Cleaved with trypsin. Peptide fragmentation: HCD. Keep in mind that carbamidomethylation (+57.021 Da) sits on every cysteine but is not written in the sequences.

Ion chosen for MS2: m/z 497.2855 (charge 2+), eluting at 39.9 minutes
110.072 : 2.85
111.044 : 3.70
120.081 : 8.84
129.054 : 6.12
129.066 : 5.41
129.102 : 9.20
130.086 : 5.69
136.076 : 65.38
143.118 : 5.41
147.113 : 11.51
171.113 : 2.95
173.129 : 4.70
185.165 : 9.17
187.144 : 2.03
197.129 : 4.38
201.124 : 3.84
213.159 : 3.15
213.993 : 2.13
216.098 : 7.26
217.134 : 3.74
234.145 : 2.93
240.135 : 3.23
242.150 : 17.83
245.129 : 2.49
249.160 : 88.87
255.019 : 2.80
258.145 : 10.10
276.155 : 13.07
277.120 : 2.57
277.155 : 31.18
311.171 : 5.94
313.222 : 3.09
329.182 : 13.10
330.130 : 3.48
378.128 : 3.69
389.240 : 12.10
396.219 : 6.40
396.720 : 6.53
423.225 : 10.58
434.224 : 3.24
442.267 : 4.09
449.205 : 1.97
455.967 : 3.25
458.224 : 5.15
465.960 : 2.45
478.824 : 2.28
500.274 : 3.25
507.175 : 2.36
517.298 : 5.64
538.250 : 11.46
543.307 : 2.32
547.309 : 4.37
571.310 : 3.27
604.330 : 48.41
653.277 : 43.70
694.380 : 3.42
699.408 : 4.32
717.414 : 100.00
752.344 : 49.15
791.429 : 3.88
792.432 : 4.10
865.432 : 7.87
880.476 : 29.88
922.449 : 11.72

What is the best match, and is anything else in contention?
LYISQLQ(deam)K [99%]

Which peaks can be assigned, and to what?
{"y1-18": 129.102, "y1-17": 130.086, "immonium Y": 136.076, "y1": 147.113, "int IS-28": 173.129, "int IS": 201.124, "int SQ": 216.098, "int QL": 242.150, "a2": 249.160, "y2-18": 258.145, "y2": 276.155, "b2": 277.155, "int ISQ-18": 311.171, "int ISQ": 329.182, "y3": 389.240, "int ISQL": 442.267, "int SQLQ(deam)": 458.224, "y4-17": 500.274, "y4": 517.298, "y5": 604.330, "y6-18": 699.408, "y6": 717.414, "y7": 880.476}

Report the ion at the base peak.
It is y6 at m/z 717.414: the last 6 residues (ISQLQK), charge 1+.

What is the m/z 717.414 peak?
m/z 717.414 corresponds to y6, i.e. the last 6 residues (ISQLQK), charge 1+.

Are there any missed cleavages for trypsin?
None were missed.

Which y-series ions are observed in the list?
y1, y2, y3, y4, y5, y6 and y7.